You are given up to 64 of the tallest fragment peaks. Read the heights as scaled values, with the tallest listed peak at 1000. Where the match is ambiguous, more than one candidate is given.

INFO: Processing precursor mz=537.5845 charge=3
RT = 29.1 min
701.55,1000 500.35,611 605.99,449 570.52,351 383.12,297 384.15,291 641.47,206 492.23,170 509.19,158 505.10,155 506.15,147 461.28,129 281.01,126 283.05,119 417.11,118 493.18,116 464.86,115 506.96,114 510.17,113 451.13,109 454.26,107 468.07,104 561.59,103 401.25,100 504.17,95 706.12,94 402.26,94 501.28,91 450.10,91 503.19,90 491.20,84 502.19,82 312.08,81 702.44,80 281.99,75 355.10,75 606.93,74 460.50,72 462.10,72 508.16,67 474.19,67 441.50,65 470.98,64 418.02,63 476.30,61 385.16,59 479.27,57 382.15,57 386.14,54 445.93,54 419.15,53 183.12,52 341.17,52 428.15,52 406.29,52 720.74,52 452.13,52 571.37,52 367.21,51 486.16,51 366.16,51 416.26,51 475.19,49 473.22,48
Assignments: 504.17 y4, 406.29 y7^2 +LGH, 570.52 y10^2 +QEA, 605.99 y11^2 +A, 706.12 y13^2 +EA, 401.25 b4, 416.26 y3-NH3, 183.12 b2-H2O, 312.08 b3-H2O, 383.12 b4-H2O, 454.26 b5-H2O, 641.47 y5 or y12^2
Rank 1: EAEAAQEALGHAEER (almost certain)
Modifications: none
Molecular formula: C65H103N21O27
Monoisotopic mass: 1609.7332 Da
Explained intensity: 24%
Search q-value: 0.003
Precursor neutral mass: 1609.732 Da

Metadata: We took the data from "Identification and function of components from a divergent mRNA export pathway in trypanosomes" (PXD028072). Sample source (organism): Trypanosoma cruzi Dm28c. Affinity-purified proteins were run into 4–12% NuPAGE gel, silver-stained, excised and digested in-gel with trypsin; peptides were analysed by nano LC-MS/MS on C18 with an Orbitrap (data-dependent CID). The sample: strain: Dm28c; genotype: wild type. Protease for the digest: trypsin. Data acquired on LTQ Orbitrap XL ETD. Fragment masses are of low resolution, good to about 0.5 m/z.